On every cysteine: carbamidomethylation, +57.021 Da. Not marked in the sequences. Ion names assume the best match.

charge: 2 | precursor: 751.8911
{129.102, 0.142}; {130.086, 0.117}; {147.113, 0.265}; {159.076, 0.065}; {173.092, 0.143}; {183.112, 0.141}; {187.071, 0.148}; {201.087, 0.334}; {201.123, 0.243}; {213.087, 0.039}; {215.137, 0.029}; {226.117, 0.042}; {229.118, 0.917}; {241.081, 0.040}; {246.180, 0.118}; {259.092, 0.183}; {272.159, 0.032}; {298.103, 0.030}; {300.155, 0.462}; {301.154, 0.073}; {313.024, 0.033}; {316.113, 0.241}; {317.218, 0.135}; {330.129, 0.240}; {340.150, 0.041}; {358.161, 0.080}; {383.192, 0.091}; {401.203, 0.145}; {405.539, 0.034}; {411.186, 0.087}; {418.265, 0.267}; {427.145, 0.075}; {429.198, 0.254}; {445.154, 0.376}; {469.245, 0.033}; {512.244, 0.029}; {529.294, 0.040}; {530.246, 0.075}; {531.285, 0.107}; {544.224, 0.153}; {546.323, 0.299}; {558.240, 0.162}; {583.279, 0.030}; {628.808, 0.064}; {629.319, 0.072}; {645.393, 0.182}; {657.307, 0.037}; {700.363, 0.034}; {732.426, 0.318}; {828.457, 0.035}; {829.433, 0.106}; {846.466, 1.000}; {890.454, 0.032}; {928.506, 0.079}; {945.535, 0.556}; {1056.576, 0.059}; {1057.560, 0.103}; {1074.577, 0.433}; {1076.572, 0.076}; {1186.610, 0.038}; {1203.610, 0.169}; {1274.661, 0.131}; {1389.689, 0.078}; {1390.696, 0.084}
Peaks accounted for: 129.102 -> y1-H2O, 130.086 -> y1-NH3, 147.113 -> y1, 159.076 -> int. DA-CO, 173.092 -> int. TA, 187.071 -> int. DA, 201.087 -> int. AE, 201.123 -> a2, 229.118 -> b2, 241.081 -> int. EE-H2O, 246.180 -> y2, 259.092 -> int. EE, 272.159 -> a3, 298.103 -> int. DAE-H2O, 300.155 -> b3, 316.113 -> int. DAE, 317.218 -> y3, 330.129 -> int. AEE, 340.150 -> int. EEV-H2O, 358.161 -> int. EEV, 401.203 -> a4, 411.186 -> b4-H2O, 418.265 -> y4, 429.198 -> b4, 445.154 -> int. DAEE, 529.294 -> y5-NH3, 530.246 -> a5, 546.323 -> y5, 558.240 -> b5, 629.319 -> y12-NH3^2, 645.393 -> y6, 657.307 -> b6, 732.426 -> y7, 828.457 -> y8-H2O, 829.433 -> y8-NH3, 846.466 -> y8, 928.506 -> y9-NH3, 945.535 -> y9, 1056.576 -> y10-H2O, 1057.560 -> y10-NH3, 1074.577 -> y10, 1203.610 -> y11, 1274.661 -> y12, 1389.689 -> y13, 1390.696 -> y13 iso1
Match: IDAEEVNSVQTAVK (prob. 99%)
Molecular formula: C63H107N17O25
Mass error: +3.5 ppm
Share of listed intensity explained: 89%
Backbone bonds with an ion: 13 of 13
Species: Homo sapiens
Stretches of unproven order: none

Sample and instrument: The sample comes from Homo sapiens. Fragmentation technique: HCD.